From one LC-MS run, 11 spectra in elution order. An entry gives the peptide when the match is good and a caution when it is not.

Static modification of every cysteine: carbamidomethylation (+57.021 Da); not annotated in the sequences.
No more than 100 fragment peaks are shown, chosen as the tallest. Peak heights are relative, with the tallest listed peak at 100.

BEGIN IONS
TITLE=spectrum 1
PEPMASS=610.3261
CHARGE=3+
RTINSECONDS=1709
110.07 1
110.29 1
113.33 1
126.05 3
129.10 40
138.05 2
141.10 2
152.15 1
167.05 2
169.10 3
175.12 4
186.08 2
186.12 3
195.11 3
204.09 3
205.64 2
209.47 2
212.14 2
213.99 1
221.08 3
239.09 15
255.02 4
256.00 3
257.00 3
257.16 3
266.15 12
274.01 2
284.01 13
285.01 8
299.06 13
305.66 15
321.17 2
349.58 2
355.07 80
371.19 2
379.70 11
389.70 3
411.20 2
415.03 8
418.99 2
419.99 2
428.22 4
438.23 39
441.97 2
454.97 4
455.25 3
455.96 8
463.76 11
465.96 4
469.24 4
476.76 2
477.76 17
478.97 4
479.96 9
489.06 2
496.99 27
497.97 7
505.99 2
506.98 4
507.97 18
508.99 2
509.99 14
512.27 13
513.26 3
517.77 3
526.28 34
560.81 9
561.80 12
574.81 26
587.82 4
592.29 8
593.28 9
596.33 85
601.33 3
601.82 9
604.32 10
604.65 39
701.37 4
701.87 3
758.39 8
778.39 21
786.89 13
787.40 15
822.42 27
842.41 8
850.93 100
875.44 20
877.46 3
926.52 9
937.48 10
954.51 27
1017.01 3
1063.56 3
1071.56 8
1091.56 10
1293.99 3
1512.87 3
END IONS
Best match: KGAGNSSRPVPPAPGGHSR
Confidence: 0.90
Precursor error: +6.1 ppm
Order not fixed by the main ion series: G4-N5, S6-R8, P9-V10, P14-S18
Peak assignments: 110.07 = imm(H) | 169.10 = b2-NH3 | 175.12 = y1 | 186.12 = b2 | 195.11 = int(PP) | 257.16 = b3 | 266.15 = int(PPA) | 305.66 = y6++ | 371.19 = b8-NH3++ | 379.70 = b8++ | 389.70 = y8++ | 411.20 = b5-NH3 | 428.22 = b5 | 438.23 = y9++ | 469.24 = b10-NH3++ | 477.76 = b10++ | 517.77 = b11-NH3++ | 526.28 = b11++ | 574.81 = b12++ | 592.29 = y6-H2O | 593.28 = y6-NH3 | 601.33 = b13-H2O++ | 601.82 = b13-NH3++ | 604.32 = precursor-H2O+++ | 604.65 = precursor-NH3+++ | 701.37 = y14++ | 758.39 = b8 | 778.39 = y8 | 786.89 = y16++ | 787.40 = y16++ 13C | 822.42 = y17++ | 842.41 = y18-NH3++ | 850.93 = y18++ | 875.44 = y9 | 926.52 = a10 | 937.48 = b10-NH3 | 954.51 = b10 | 1071.56 = y11

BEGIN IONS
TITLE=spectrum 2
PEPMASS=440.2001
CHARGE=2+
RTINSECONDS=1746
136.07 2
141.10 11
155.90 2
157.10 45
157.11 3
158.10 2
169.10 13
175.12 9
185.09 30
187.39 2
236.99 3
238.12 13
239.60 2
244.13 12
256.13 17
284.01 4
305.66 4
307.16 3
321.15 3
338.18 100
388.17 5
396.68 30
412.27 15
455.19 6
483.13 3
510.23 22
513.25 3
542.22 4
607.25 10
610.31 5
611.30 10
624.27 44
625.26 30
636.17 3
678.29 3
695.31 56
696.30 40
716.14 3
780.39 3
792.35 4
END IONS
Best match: SPANGDYR
Confidence: 0.99
Precursor error: -3.0 ppm
Order not fixed by the main ion series: G5-D6
Peak assignments: 136.07 = imm(Y) | 141.10 = int(PA-CO) | 157.10 = a2 | 157.11 = y1-H2O | 158.10 = a2 13C | 169.10 = int(PA) | 175.12 = y1 | 185.09 = b2 | 238.12 = b3-H2O | 256.13 = b3 | 321.15 = y2-NH3 | 338.18 = y2 | 388.17 = y7-NH3++ | 396.68 = y7++ | 455.19 = int(PANGD) | 510.23 = y4 | 542.22 = b6 | 607.25 = y5-NH3 | 624.27 = y5 | 678.29 = y6-NH3 | 695.31 = y6

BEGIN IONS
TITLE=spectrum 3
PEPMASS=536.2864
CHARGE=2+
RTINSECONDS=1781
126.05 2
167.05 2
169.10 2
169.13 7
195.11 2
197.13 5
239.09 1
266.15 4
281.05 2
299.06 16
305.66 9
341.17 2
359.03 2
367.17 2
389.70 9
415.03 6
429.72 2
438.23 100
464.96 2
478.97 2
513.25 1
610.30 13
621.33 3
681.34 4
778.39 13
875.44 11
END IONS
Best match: PVPPAPGGHSR
Confidence: 0.99
Precursor error: -3.6 ppm
Order not fixed by the main ion series: P1-V2, G7-R11
Peak assignments: 169.10 = int(PA) | 169.13 = a2 | 195.11 = int(PP) | 197.13 = b2 | 266.15 = int(PPA) | 305.66 = y6++ | 341.17 = y7++ | 389.70 = y8++ | 429.72 = y9-NH3++ | 438.23 = y9++ | 513.25 = y5 | 610.30 = y6 | 681.34 = y7 | 778.39 = y8 | 875.44 = y9

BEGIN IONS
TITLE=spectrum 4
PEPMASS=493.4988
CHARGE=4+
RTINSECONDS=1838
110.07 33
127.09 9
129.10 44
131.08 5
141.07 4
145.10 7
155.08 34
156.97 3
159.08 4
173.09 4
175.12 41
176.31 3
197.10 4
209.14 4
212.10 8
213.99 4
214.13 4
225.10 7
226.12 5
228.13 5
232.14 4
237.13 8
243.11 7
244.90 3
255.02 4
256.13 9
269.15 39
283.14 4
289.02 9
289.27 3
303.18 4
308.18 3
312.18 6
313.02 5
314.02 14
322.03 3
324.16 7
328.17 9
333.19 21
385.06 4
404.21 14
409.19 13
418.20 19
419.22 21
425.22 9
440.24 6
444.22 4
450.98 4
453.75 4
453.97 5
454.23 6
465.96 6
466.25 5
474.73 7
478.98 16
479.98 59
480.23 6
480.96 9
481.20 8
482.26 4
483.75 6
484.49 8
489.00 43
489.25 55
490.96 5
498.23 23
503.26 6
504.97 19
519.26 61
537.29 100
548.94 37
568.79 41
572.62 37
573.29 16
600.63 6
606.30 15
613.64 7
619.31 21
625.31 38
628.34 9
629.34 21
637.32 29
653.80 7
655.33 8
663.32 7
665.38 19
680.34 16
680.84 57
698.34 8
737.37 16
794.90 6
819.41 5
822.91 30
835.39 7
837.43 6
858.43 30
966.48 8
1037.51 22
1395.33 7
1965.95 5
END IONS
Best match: PGTAGNISHVAEGDKPQHR
Confidence: 0.99
Precursor error: -2.9 ppm
Order not fixed by the main ion series: G5-N6, G13-D14
Peak assignments: 110.07 = imm(H) | 127.09 = a2 | 131.08 = int(GT-CO) | 141.07 = int(GT-H2O) | 145.10 = int(TA-CO) | 155.08 = b2 | 159.08 = int(GT) | 173.09 = int(TA) | 175.12 = y1 | 197.10 = int(SH-CO) | 209.14 = int(HV-CO) | 225.10 = int(SH) | 226.12 = int(PQ) | 228.13 = a3 | 237.13 = int(HV) | 243.11 = int(AGN) | 256.13 = b3 | 269.15 = y4++ | 312.18 = y2 | 324.16 = int(SHV) | 333.19 = y5++ | 409.19 = b9-H2O++ | 418.20 = b9++ | 419.22 = y7++ | 425.22 = y11+++ | 440.24 = y3 | 454.23 = y12+++ | 474.73 = y8-H2O++ | 481.20 = b6-NH3 | 483.75 = y8++ | 489.00 = precursor-H2O++++ | 489.25 = precursor-NH3++++ | 498.23 = b6 | 503.26 = b11++ | 519.26 = y9++ | 537.29 = y4 | 548.94 = y15+++ | 568.79 = y10++ | 572.62 = y16+++ | 606.30 = y17+++ | 625.31 = y18+++ | 637.32 = y11++ | 653.80 = b14++ | 665.38 = y5 | 680.84 = y12++ | 698.34 = b8 | 737.37 = y13++ | 822.91 = y15++ | 835.39 = b9 | 837.43 = y7 | 858.43 = y16++ | 966.48 = y8 | 1037.51 = y9

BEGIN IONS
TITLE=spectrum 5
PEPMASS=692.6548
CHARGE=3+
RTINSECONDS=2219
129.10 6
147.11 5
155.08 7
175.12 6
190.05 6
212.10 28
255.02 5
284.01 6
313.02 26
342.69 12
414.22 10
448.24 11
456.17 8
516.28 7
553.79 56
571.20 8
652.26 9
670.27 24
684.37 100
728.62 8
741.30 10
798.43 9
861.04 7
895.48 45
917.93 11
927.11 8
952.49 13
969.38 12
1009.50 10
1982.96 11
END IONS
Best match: DPQDDVAGGNPGGPNPAAQAAR with an M+1 precursor
Confidence: 0.90
Order not fixed by the main ion series: D1-D4, G8-N10, P16-A17, A18-A21
Peak assignments: 155.08 = int(PG) | 175.12 = y1 | 212.10 = int(NP) | 342.69 = y7++ | 448.24 = y9++ | 456.17 = b4 | 516.28 = y5 | 553.79 = y12++ | 571.20 = b5 | 652.26 = b6-H2O | 670.27 = b6 | 684.37 = y7 | 741.30 = b7 | 798.43 = y8 | 895.48 = y9 | 952.49 = y10 | 969.38 = b10 | 1009.50 = y11

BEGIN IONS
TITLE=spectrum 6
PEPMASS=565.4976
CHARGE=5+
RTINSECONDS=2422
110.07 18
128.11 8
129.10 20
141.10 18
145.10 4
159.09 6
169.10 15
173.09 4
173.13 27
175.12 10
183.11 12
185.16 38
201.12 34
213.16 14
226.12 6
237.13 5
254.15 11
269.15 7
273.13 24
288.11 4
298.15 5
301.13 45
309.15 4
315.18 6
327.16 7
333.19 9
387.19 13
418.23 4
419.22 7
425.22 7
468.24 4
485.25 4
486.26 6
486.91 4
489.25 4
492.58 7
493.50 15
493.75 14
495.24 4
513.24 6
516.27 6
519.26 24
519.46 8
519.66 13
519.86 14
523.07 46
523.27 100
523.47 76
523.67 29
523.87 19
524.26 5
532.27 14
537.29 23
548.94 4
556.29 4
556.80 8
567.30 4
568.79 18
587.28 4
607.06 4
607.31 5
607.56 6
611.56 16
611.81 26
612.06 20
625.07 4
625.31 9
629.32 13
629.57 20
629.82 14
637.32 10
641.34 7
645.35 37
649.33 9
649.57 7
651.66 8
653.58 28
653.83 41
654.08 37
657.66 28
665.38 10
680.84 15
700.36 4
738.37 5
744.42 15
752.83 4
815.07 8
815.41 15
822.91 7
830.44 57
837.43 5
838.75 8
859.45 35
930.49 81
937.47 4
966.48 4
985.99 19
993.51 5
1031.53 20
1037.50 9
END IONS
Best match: LVPAGTWKPGTAGNISHVAEGDKPQHR
Confidence: 0.99
Precursor error: -2.1 ppm
Order not fixed by the main ion series: L1-V2, G5-W7, G10-A12, G13-I15, G21-D22, P24-H26
Peak assignments: 110.07 = imm(H) | 159.09 = imm(W) | 175.12 = y1 | 185.16 = a2 | 213.16 = b2 | 226.12 = int(PAG) | 269.15 = y4++ | 327.16 = int(PAGT) | 333.19 = y5++ | 419.22 = y7++ | 425.22 = y11+++ | 513.24 = int(PAGTW) | 519.26 = y9++ | 523.07 = y25^5 | 523.27 = y25^5 13C | 523.47 = y25^5 13C2 | 523.67 = y25^5 13C3 | 537.29 = y4 | 548.94 = y15+++ | 568.79 = y10++ | 625.31 = y18+++ | 637.32 = y11++ | 641.34 = int(PAGTWK) | 657.66 = y19+++ | 665.38 = y5 | 680.84 = y12++ | 700.36 = y20+++ | 815.07 = y23+++ | 815.41 = y23+++ 13C | 822.91 = y15++ | 837.43 = y7 | 838.75 = y24+++ | 937.47 = y18++ | 966.48 = y8 | 985.99 = y19++ | 1037.50 = y9

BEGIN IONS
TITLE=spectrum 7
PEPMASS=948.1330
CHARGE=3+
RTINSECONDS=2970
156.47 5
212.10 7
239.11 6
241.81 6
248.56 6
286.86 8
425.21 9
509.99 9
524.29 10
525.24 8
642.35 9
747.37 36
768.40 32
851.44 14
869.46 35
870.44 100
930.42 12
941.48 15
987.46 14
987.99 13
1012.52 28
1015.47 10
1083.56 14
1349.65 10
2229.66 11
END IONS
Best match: HTSVVMLTPNPDGPPSQ(+0.98)AAAPMATPTPR
Confidence: 0.90
Precursor error: -0.6 ppm
Order not fixed by the main ion series: H1-T2, S3-V4, M6-L7, P9-G13, P14-Q17, P21-M22, A23-R28
Peak assignments: 212.10 = int(PN) | 239.11 = b2 | 425.21 = b4 | 524.29 = b5 | 642.35 = y6 | 747.37 = y15++ | 768.40 = b7 | 851.44 = b8-H2O | 869.46 = b8 | 870.44 = y8 | 930.42 = y19-NH3++ | 941.48 = y9 | 987.46 = y20++ | 1012.52 = y10 | 1083.56 = y11 | 1349.65 = b13

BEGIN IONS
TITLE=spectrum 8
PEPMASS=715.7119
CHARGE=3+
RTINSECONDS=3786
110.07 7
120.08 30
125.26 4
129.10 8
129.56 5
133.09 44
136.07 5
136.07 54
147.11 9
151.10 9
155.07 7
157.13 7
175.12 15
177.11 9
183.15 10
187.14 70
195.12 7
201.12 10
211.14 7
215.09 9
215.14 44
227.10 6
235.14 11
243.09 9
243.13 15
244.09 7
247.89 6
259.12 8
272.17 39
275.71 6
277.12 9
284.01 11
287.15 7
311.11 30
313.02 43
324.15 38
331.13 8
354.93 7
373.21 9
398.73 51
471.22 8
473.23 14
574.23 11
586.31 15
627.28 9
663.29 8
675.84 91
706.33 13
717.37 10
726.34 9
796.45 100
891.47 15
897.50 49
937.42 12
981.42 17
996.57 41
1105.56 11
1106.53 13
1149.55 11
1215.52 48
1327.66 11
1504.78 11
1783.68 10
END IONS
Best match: ELIYTDSDLVVTPIIDNPK
Confidence: 0.90
Precursor error: -5.3 ppm
Order not fixed by the main ion series: E1-L2, I3-D8, L9-V10, P13-I14, D16-P18
Peak assignments: 129.10 = y1-H2O | 136.07 = imm(Y) | 147.11 = y1 | 215.14 = a2 | 243.13 = b2 | 398.73 = y7++ | 473.23 = y4 | 586.31 = y5 | 796.45 = y7 | 897.50 = y8 | 937.42 = b8 | 996.57 = y9 | 1149.55 = b10

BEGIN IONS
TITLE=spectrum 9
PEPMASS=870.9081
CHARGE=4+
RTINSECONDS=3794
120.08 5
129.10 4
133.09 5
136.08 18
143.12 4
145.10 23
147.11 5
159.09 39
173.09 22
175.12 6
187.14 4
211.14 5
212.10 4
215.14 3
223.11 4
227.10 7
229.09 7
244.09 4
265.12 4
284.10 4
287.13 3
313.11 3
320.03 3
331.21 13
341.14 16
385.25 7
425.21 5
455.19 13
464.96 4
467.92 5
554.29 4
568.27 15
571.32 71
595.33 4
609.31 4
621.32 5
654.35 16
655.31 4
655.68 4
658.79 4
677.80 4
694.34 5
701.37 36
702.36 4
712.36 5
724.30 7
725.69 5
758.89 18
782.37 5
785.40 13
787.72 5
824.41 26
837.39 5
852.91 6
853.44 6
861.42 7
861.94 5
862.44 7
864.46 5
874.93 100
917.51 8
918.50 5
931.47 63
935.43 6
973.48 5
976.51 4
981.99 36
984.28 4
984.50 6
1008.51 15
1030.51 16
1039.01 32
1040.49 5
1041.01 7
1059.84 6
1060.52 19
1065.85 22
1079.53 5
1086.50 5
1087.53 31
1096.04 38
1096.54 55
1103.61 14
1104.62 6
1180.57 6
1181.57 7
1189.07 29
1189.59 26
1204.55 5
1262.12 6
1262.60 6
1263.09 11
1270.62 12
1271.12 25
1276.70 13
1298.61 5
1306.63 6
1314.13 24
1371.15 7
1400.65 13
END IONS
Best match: TANPENNLSYWNNTITMDYFNRHAVELPR
Confidence: 0.90
Precursor error: -8.2 ppm
Order not fixed by the main ion series: T1-A2, P4-L8, Y19-E26, L27-P28
Peak assignments: 120.08 = imm(F) | 136.08 = imm(Y) | 145.10 = a2 | 159.09 = imm(W) | 173.09 = b2 | 175.12 = y1 | 187.14 = int(TI-CO) | 211.14 = int(LP) | 212.10 = int(NP) | 215.14 = int(TI) | 227.10 = int(PE) | 229.09 = int(NN) | 244.09 = int(EN) | 287.13 = b3 | 341.14 = int(NPE) | 385.25 = y3 | 455.19 = int(NPEN) | 467.92 = y11+++ | 568.27 = int(PENNL) | 621.32 = y15+++ | 655.31 = int(PENNLS) | 701.37 = y11++ | 724.30 = b7-NH3 | 758.89 = y12++ | 824.41 = y13++ | 874.93 = y14++ | 931.47 = y15++ | 973.48 = y16-NH3++ | 981.99 = y16++ | 1030.51 = y17-NH3++ | 1039.01 = y17++ | 1086.50 = b10-H2O | 1087.53 = y18-NH3++ | 1096.04 = y18++ | 1096.54 = y18++ 13C | 1180.57 = y19-NH3++ | 1189.07 = y19++ | 1270.62 = y20++ | 1271.12 = y20++ 13C | 1314.13 = y21++

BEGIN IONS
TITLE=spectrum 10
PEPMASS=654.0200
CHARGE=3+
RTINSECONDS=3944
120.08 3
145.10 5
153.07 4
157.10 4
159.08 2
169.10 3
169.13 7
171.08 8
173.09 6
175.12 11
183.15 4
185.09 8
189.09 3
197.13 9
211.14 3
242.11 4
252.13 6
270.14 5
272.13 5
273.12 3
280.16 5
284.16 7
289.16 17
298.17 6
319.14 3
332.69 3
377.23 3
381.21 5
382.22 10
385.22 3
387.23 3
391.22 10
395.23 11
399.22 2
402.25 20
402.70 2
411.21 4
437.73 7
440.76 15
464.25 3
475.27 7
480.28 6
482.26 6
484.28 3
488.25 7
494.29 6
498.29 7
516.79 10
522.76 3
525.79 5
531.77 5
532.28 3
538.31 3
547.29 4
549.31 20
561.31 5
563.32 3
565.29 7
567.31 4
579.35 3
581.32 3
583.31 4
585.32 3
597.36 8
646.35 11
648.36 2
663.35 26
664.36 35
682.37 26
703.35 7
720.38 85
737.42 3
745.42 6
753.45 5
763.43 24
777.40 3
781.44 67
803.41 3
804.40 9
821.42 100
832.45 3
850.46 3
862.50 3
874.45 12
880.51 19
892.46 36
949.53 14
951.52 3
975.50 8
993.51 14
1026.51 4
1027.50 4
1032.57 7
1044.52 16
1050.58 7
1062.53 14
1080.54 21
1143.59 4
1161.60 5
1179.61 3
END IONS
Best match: VPSPLSTVVSTATGNFLNR
Confidence: 0.98
Precursor error: -2.2 ppm
Order not fixed by the main ion series: V1-P2
Peak assignments: 120.08 = imm(F) | 145.10 = int(TA-CO) | 157.10 = int(PS-CO) | 159.08 = int(TG) | 169.13 = a2 | 171.08 = int(ST-H2O) | 173.09 = int(TA) | 175.12 = y1 | 183.15 = int(PL-CO) | 185.09 = int(PS) | 189.09 = int(ST) | 197.13 = b2 | 211.14 = int(PL) | 272.13 = y2-NH3 | 273.12 = int(TGN) | 280.16 = int(SPL-H2O) | 284.16 = b3 | 289.16 = y2 | 298.17 = int(SPL) | 319.14 = int(GNF) | 381.21 = b4 | 385.22 = y3-NH3 | 387.23 = int(STVV) | 395.23 = int(PSPL) | 399.22 = int(PLST) | 402.25 = y3 | 402.70 = y7-NH3++ | 411.21 = y7++ | 437.73 = y8-H2O++ | 482.26 = int(PSPLS) | 488.25 = y9-H2O++ | 494.29 = b5 | 498.29 = int(PLSTV) | 531.77 = y10-H2O++ | 549.31 = y4 | 563.32 = b6-H2O | 581.32 = b6 | 583.31 = int(PSPLST) | 597.36 = int(PLSTVV) | 663.35 = y5 | 664.36 = b7-H2O | 682.37 = b7 | 703.35 = y6-NH3 | 720.38 = y6 | 753.45 = a8 | 763.43 = b8-H2O | 781.44 = b8 | 803.41 = y7-H2O | 804.40 = y7-NH3 | 821.42 = y7 | 862.50 = b9-H2O | 874.45 = y8-H2O | 880.51 = b9 | 892.46 = y8 | 949.53 = b10-H2O | 975.50 = y9-H2O | 993.51 = y9 | 1050.58 = b11-H2O | 1062.53 = y10-H2O | 1080.54 = y10 | 1161.60 = y11-H2O | 1179.61 = y11

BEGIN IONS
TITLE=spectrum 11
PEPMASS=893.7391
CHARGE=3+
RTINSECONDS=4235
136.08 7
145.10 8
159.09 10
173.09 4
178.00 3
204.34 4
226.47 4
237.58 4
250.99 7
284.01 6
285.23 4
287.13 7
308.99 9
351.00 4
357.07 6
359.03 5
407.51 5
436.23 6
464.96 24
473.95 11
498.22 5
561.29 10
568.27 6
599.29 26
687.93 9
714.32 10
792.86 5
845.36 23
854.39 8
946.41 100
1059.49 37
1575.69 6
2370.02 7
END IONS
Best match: TANPENNLSYWNNTITMDYFNR with an M+1 precursor
Confidence: 0.80
Could also be: TANPENNLSYWN(+0.98)NTITMDYFNR - 0.05
Peak assignments under the best match: 136.08 = imm(Y) | 145.10 = a2 | 159.09 = imm(W) | 173.09 = b2 | 287.13 = b3 | 436.23 = y3 | 568.27 = int(PENNL) | 599.29 = y4 | 714.32 = y5 | 845.36 = y6 | 854.39 = b8 | 946.41 = y7 | 1059.49 = y8

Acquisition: Source organism: Homo sapiens. Protein cleavage by trypsin. Which fragmentation method? HCD.